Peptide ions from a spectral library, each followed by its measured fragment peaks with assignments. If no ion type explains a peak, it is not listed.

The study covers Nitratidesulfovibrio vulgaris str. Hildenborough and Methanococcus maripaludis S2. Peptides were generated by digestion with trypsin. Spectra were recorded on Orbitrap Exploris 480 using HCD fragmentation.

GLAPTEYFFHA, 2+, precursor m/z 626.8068
102.055 4.4 "Imm-E"; 110.072 27.0 "Imm-H"; 120.081 10.6 "Imm-F"; 136.077 5.4 "Imm-Y"; 141.102 8.5 "int. AP-CO"
143.118 60.5 "a2"; 169.098 5.7 "int. AP"; 171.113 95.8 "b2"; 181.098 4.0 "int. PT-H2O"; 199.108 16.9 "int. PT"
209.104 3.6 "y2-H2O"; 213.088 3.6 "int. TE-H2O"; 227.115 34.6 "y2"; 231.098 3.0 "int. TE"; 242.150 15.7 "b3"
285.136 4.4 "int. FH"; 310.140 5.8 "int. PTE-H2O"; 328.150 8.6 "int. PTE"; 374.183 19.7 "y3"; 399.189 3.6 "int. APTE"
432.204 3.7 "int. FFH"; 448.705 2.5 "y7-H2O 2+"; 491.216 7.8 "int. PTEY"; 497.227 10.8 "y8-H2O 2+"; 506.233 100.0 "y8 2+"
521.249 16.7 "y4"; 541.753 11.8 "y9 2+"; 595.267 4.4 "int. YFFH"; 638.281 11.4 "int. PTEYF"; 684.313 28.0 "y5"
785.354 11.8 "int. PTEYFF"; 795.348 6.5 "y6-H2O"; 813.358 34.3 "y6"; 896.404 5.3 "y7-H2O"; 914.407 57.0 "y7"
993.451 7.6 "y8-H2O"; 1008.481 3.1 "b9-H2O"; 1011.458 57.0 "y8"; 1082.498 10.3 "y9"
Conf.: secure, 99%

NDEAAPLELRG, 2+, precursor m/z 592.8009
102.055 5.8 "Imm-E"; 183.150 1.5 "int. PL-CO"; 201.088 2.0 "int. EA"; 202.083 9.5 "a2"; 211.145 1.3 "int. PL"
212.067 1.4 "b2-H2O"; 213.051 4.1 "b2-NH3"; 215.139 2.1 "int. LE-CO"; 217.081 1.6 "int. DE-CO"; 230.078 31.0 "b2"
232.141 1.8 "y2"; 243.135 2.1 "int. LE"; 245.078 4.3 "int. DE"; 298.104 2.5 "int. DEA-H2O"; 316.115 6.9 "int. DEA"
331.127 1.0 "a3"; 340.189 2.4 "int. PLE"; 341.109 2.9 "b3-H2O"; 342.094 7.7 "b3-NH3"; 342.707 8.8 "y6 2+"
345.225 10.1 "y3"; 359.121 25.6 "b3"; 378.227 1.4 "y7 2+"; 387.150 1.3 "int. DEAA"; 412.148 3.5 "b4-H2O"
413.131 8.7 "b4-NH3"; 430.158 14.0 "b4"; 473.200 1.1 "a5"; 474.269 4.1 "y4"; 483.187 1.3 "b5-H2O"
484.171 1.9 "b5-NH3"; 501.192 2.2 "b5"; 587.355 3.5 "y5"; 609.371 2.1 "int. PLELR"; 667.380 5.0 "y6-NH3"
684.406 100.0 "y6"; 755.443 37.3 "y7"; 826.481 37.3 "y8"; 937.510 2.1 "y9-H2O"; 955.523 18.1 "y9"
1070.552 1.8 "y10"
Conf.: secure, 99%

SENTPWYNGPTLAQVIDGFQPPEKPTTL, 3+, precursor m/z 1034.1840
101.071 4.8 "Imm-Q"; 120.081 7.1 "Imm-F"; 136.076 3.6 "Imm-Y"; 181.098 2.1 "int. TP-H2O"; 198.088 2.1 "int. NT-H2O"
199.108 2.7 "int. TP"; 200.104 3.3 "int. AQ"; 200.139 2.5 "int. QV-CO"; 216.099 4.5 "int. NT"; 217.083 5.1 "b2"
228.135 3.0 "int. QV"; 233.150 3.0 "y2"; 276.135 3.0 "int. FQ"; 284.141 2.9 "int. PW"; 286.140 2.8 "int. IDG"
299.172 3.0 "int. AQV"; 320.125 3.2 "int. DGF"; 324.156 5.8 "int. PPE"; 331.126 3.7 "b3"; 355.199 5.4 "int. PEK"
393.224 3.7 "y7 2+"; 414.163 4.5 "b4-H2O"; 431.251 13.0 "y4"; 432.175 16.4 "b4"; 441.751 37.2 "y8 2+"
447.205 2.1 "int. PWY"; 452.252 27.7 "int. PPEK"; 496.778 4.0 "y9-H2O 2+"; 559.347 7.6 "y5"; 650.351 3.3 "int. PPEKPT"
697.298 3.3 "b6-H2O"; 698.284 2.4 "b6-NH3"; 715.307 3.2 "b6"; 785.446 9.4 "y7"; 860.360 2.7 "b7-H2O"
861.354 4.1 "b7-NH3"; 864.482 2.7 "y8-H2O"; 878.375 5.4 "b7"; 882.495 100.0 "y8"; 975.386 3.0 "b8-NH3"
993.535 7.8 "y9-NH3"; 1010.554 3.0 "y9"; 1028.505 2.2 "prec-NH3 3+"; 1214.648 6.6 "y11"; 1312.657 2.5 "y12-NH3"
1329.664 8.1 "y12"; 1343.606 2.3 "b12-NH3"; 1360.632 2.6 "b12"; 1431.676 3.4 "b13"; 1442.762 7.9 "y13"
Conf.: secure, 99%

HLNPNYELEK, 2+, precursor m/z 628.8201
102.055 11.1 "Imm-E"; 110.071 84.2 "Imm-H"; 129.102 69.8 "y1-H2O"; 130.087 21.2 "y1-NH3"; 136.076 17.8 "Imm-Y"
147.113 35.2 "y1"; 212.104 5.7 "int. NP"; 223.156 73.3 "a2"; 251.150 86.1 "b2"; 258.145 15.5 "y2-H2O"
276.155 14.9 "y2"; 347.182 48.3 "b3-H2O"; 365.195 21.9 "b3"; 389.240 15.1 "y3"; 500.277 8.3 "y4-H2O"
504.210 7.6 "int. PNYE"; 518.286 10.2 "y4"; 576.291 11.2 "b5"; 620.315 13.4 "prec-NH3 2+"; 681.350 8.9 "y5"
739.364 9.5 "b6"; 868.396 31.4 "b7"; 892.442 68.5 "y7"; 981.482 15.1 "b8"; 988.486 6.8 "y8-H2O"
1006.490 100.0 "y8"; 1110.533 14.1 "b9"; 1119.567 32.9 "y9"
Conf.: secure, 99%

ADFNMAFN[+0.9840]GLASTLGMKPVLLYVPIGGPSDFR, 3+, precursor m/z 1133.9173
120.081 21.0 "Imm-F"; 136.077 4.7 "Imm-Y"; 175.120 5.3 "y1"; 187.072 3.2 "b2"; 197.128 2.7 "int. PV"
246.093 5.1 "int. NM"; 262.120 13.1 "int. FN"; 310.215 3.3 "int. PVL"; 317.129 4.6 "int. NMA"; 322.189 24.9 "y2"
334.141 7.5 "b3"; 350.154 2.5 "int. MAF"; 377.147 5.2 "int. DFN"; 393.163 4.0 "int. FNM"; 430.173 2.4 "b4-H2O"
431.160 3.3 "b4-NH3"; 448.184 18.9 "b4"; 464.199 3.0 "int. FNMA"; 473.246 9.5 "y9 2+"; 508.187 2.8 "int. DFNM"
562.201 5.7 "b5-NH3"; 579.225 18.4 "b5"; 633.237 13.0 "b6-NH3"; 650.261 13.7 "b6"; 678.323 4.7 "y6"
735.347 13.4 "y7"; 780.305 5.1 "b7-NH3"; 797.337 7.0 "b7"; 848.435 4.2 "y8"; 879.501 5.5 "y16 2+"
945.483 100.0 "y9"; 973.535 2.7 "y18 2+"; 983.989 3.4 "b19 2+"; 1027.511 2.9 "y10-NH3"; 1044.553 17.2 "y10"
1080.610 4.0 "y20 2+"; 1082.483 3.2 "b10"; 1124.126 6.6 "y21 2+"; 1159.642 7.9 "y22 2+"; 1207.612 16.8 "y11"
1216.180 4.1 "y23 2+"; 1244.695 14.8 "y24 2+"; 1245.197 24.7 "y24 2+ M+1"; 1293.694 3.5 "y25-NH3 2+"; 1302.209 39.1 "y25 2+"
1320.688 10.5 "y12"; 1366.735 4.1 "y26-H2O 2+"; 1367.219 4.7 "y26-NH3 2+"; 1375.744 45.1 "y26 2+"; 1381.686 5.9 "b27-NH3 2+"
1411.266 27.2 "y27 2+"; 1433.792 5.1 "y13"; 1476.771 7.8 "y28 2+"; 1629.907 22.9 "y15"
Conf.: secure, 98%